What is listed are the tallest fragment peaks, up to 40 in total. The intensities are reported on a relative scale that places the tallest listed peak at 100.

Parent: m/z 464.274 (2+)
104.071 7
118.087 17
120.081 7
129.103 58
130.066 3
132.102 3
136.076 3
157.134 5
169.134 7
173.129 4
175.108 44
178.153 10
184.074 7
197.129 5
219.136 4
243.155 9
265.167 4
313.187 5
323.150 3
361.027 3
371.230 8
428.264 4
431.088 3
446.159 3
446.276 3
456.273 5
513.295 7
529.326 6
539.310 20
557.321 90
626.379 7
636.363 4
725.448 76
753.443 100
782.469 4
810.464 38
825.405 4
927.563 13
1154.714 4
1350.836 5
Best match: RLWTPVGV
Estimated probability: 99%
Competing matches: -
Modifications: none
Chemical formula: C44H70N12O10
Backbone bonds with an ion: 4 of 7
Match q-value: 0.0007
Precursor neutral mass: 926.533 Da
Order taken from the database: R1-W3, P5-V6
Labelled peaks:
| m/z | ion |
|---|---|
| 118.09 | y1 |
| 169.13 | int(PV-CO) |
| 175.11 | y2 |
| 197.13 | int(PV) |
| 371.23 | y4 |
| 456.27 | b3 |
| 529.33 | a4 |
| 539.31 | b4-H2O |
| 557.32 | b4 |
| 636.36 | b5-H2O |
| 725.45 | a6 |
| 753.44 | b6 |
| 782.47 | a7 |
| 810.46 | b7 |

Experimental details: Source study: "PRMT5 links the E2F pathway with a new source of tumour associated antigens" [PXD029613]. Species of origin: Homo sapiens. The sample: strain: HCT116; material: colon cancer cells. Keep in mind that nobody digested this sample with a protease before measuring it. Data were collected on Orbitrap Fusion Lumos.